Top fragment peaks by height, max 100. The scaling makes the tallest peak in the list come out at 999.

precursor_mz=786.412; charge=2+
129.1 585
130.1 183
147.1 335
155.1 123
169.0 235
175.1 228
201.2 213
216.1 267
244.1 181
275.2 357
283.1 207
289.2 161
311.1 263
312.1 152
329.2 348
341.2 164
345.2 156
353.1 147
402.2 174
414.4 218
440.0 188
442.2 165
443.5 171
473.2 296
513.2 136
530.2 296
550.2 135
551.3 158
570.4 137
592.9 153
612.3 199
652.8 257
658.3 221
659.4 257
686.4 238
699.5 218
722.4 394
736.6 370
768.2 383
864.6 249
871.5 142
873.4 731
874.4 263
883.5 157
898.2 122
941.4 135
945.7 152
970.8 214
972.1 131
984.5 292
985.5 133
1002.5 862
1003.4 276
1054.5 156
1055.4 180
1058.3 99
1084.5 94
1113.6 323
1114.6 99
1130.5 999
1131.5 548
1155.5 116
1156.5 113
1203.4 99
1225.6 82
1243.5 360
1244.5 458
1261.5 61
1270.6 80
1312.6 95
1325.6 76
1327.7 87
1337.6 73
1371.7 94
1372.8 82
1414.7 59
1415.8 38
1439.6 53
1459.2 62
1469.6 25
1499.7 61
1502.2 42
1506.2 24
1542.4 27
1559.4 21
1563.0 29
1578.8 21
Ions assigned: 175.1 y(1); 201.2 b(2); 289.2 y(2); 311.1 b(3)-H2O; 329.2 b(3); 402.2 y(3); 414.4 a(4); 442.2 b(4); 513.2 y(4)-NH3; 530.2 y(4); 570.4 b(5); 658.3 y(5); 686.4 y(11)++; 699.5 b(6); 873.4 y(7); 874.4 y(7) isotope; 984.5 y(8)-H2O; 985.5 y(8)-H2O isotope; 1002.5 y(8); 1003.4 y(8) isotope; 1130.5 y(9); 1131.5 y(9) isotope; 1225.6 y(10)-H2O; 1243.5 y(10); 1371.7 y(11); 1372.8 y(11) isotope
Shortlist:
  LSQLQESQQQLNR (secure)
PTMs: none
Backbone bonds with an ion: 10 of 12
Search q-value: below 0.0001

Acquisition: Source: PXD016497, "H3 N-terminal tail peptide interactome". The sample was sourced from Xenopus laevis. Experimental condition: material: egg extract; extract: biotinylated H3.3 N-terminal tail peptide pull-down, streptavidin beads. Enzyme used for proteolysis: trypsin. Recorded with HCD fragmentation (instrument: Orbitrap Fusion). Low-resolution MS/MS; allow 0.5 m/z on fragment masses.